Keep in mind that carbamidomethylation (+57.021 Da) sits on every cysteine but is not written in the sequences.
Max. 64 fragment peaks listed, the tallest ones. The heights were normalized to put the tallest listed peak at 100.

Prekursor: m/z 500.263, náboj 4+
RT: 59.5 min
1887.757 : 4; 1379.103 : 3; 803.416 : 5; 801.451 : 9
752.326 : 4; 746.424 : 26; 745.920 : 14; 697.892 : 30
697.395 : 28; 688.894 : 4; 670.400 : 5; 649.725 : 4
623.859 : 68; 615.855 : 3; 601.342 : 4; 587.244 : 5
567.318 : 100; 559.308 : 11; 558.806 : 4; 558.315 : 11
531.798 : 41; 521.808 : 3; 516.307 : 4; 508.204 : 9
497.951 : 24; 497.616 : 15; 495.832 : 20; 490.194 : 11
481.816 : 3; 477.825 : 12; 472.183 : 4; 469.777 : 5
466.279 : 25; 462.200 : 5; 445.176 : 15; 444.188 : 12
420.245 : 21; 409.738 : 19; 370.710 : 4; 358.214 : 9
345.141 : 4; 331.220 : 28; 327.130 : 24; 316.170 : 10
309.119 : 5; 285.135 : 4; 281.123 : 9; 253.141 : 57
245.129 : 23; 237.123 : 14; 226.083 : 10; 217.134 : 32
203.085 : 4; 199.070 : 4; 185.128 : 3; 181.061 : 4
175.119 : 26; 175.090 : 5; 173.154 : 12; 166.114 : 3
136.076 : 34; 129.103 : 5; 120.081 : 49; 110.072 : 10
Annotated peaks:
175.119  y1
331.220  y2
166.114  y2^2+
409.738  y6^2+
466.279  y7^2+
531.798  y8^2+
567.318  y9^2+
623.859  y10^2+
697.395  y11^2+
745.920  y12^2+
497.616  y12^3+
345.141  b3
508.204  b4
752.326  b6
670.400  y5-NH3
558.315  y9-H2O^2+
558.806  y9-NH3^2+
226.083  b2-H2O
327.130  b3-H2O
490.194  b4-H2O
587.244  b5-H2O
175.090  internal AM-CO
185.128  internal LA
203.085  internal AM
217.134  internal PF-CO
245.129  internal PF
316.170  internal LAM
358.214  internal PFL
120.081  Imm-F
136.076  Imm-Y
497.951  y12^3+ isotope
697.892  y11^2+ isotope
Suggested sequence: ENTYPFLAMIMLKDRR (high)
Source protein: FAS-associated factor 2 (FAF2, Q96CS3); Protein positions: 227-242; Species: Homo sapiens

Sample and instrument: Derived from Homo sapiens. Proteolysis: trypsin. Fragmentation | HCD.